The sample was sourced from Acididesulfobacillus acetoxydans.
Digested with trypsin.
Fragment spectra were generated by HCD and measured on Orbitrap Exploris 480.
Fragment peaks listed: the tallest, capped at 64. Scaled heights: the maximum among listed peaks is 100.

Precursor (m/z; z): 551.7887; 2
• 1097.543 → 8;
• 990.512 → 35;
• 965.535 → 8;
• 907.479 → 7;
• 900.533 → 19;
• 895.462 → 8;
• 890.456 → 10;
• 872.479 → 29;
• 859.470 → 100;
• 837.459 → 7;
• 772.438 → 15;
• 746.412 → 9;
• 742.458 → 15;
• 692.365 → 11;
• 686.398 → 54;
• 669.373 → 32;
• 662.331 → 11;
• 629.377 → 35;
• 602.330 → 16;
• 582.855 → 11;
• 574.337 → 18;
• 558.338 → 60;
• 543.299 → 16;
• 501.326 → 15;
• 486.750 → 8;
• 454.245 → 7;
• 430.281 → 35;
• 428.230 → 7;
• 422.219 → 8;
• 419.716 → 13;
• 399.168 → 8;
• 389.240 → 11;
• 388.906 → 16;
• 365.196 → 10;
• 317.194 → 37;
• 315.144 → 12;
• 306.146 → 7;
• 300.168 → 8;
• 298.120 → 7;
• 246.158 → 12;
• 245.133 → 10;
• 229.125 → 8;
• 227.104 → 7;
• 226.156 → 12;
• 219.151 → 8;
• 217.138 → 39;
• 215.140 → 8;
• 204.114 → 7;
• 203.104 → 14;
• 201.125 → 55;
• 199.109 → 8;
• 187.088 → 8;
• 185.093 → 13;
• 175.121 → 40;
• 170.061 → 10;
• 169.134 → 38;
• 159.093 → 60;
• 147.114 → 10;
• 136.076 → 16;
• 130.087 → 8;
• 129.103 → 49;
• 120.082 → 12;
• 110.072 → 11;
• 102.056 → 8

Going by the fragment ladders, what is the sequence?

The 2+ precursor ion, m/z 551.7887, has neutral mass 1101.563 Da.

y ladder as read from the C-terminus, with water plus a proton (19.018) as the base:
y1 175.121: +156.103 = R
y2 246.158: +71.037 = A
y3 317.194: +71.036 = A
y4 430.281: +113.087 = L/I
y5 558.338: +128.057 = Q
y6 686.398: +128.060 = Q
y7 872.479: +186.081 = W
Remainder from the last y ion to MH+: 230.09 = a gap that could be E + T, or M + V

The steps fix <gap 230.09>WQQLAAR, where a mass stands for residues that they leave open. I and L are not distinguished.

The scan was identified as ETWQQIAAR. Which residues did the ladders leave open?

ET accounts for the 230.09 gap (calc. 230.090).
Total: 1101.557 Da calculated, 1101.563 Da from the precursor.

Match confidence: near certain
Identified fragments:
imm(W): 159.093
y5: 558.338
y6: 686.398
y1: 175.121
y3: 317.194
y4: 430.281
y6-NH3: 669.373
y7: 872.479
a2: 203.104
y2: 246.158
b3-H2O: 399.168
y3-NH3: 300.168
a1: 102.056
y7-NH3++: 428.230
Likely also present: IMSGLNIAER [z=2] - b2 245.133, y5 602.330, y7 772.438, y8 859.470, y9 990.512